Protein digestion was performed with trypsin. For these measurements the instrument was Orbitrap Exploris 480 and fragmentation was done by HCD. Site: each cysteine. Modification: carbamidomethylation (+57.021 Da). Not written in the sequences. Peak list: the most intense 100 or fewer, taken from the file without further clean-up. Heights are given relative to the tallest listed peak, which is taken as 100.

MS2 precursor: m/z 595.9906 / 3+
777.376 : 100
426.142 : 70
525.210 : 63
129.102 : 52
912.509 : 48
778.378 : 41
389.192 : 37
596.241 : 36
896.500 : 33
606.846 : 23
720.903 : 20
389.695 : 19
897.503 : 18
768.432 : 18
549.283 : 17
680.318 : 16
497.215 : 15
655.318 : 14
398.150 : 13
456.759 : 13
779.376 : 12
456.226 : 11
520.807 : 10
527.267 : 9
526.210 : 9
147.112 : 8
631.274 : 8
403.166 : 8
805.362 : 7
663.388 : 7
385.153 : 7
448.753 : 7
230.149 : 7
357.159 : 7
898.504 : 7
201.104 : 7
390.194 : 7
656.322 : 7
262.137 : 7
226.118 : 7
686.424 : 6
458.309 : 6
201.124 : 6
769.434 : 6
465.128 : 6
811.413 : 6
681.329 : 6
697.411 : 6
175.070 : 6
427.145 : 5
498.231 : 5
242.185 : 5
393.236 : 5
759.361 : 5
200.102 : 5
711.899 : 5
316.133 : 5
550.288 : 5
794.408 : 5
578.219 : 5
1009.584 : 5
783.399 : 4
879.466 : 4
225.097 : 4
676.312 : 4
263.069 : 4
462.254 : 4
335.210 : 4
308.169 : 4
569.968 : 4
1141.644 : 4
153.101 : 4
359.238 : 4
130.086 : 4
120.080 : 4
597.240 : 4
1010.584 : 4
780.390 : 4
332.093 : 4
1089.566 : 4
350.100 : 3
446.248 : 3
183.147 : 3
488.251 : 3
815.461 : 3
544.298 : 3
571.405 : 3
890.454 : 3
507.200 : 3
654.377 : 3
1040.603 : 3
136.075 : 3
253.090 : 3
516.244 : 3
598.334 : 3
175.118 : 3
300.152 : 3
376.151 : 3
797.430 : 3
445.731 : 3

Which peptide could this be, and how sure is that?
IKPQMVAQIPMSSIDK (99%)

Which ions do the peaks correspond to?
m/z 129.102: y1-H2O
m/z 130.086: y1-NH3
m/z 147.112: y1
m/z 242.185: b2
m/z 262.137: y2
m/z 316.133: PMS internal
m/z 357.159: PQM internal
m/z 389.192: y7^2
m/z 389.695: y7^2 isotope
m/z 390.194: y7^2 2nd isotope
m/z 445.731: y8^2
m/z 448.753: b8^2
m/z 456.226: PQMV internal
m/z 462.254: y4
m/z 516.244: PMSSI internal
m/z 549.283: y5
m/z 550.288: y5 isotope
m/z 598.334: b5
m/z 631.274: PMSSID internal
m/z 655.318: PQMVAQ internal
m/z 656.322: PQMVAQ internal isotope
m/z 680.318: y6
m/z 697.411: b6
m/z 759.361: y7-H2O
m/z 768.432: b7
m/z 769.434: b7 isotope
m/z 777.376: y7
m/z 778.378: y7 isotope
m/z 779.376: y7 2nd isotope
m/z 811.413: b15-H2O^2
m/z 879.466: b8-NH3
m/z 890.454: y8
m/z 896.500: b8
m/z 897.503: b8 isotope
m/z 898.504: b8 2nd isotope
m/z 1009.584: b9
m/z 1010.584: b9 isotope
m/z 1089.566: y10

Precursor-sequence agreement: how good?
-1.6 ppm, based on a calculated m/z of 595.9916.

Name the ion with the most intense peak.
The peak at m/z 777.376 is the ion y7, which here means the last 7 residues (PMSSIDK), charge 1+.

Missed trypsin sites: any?
Zero missed sites.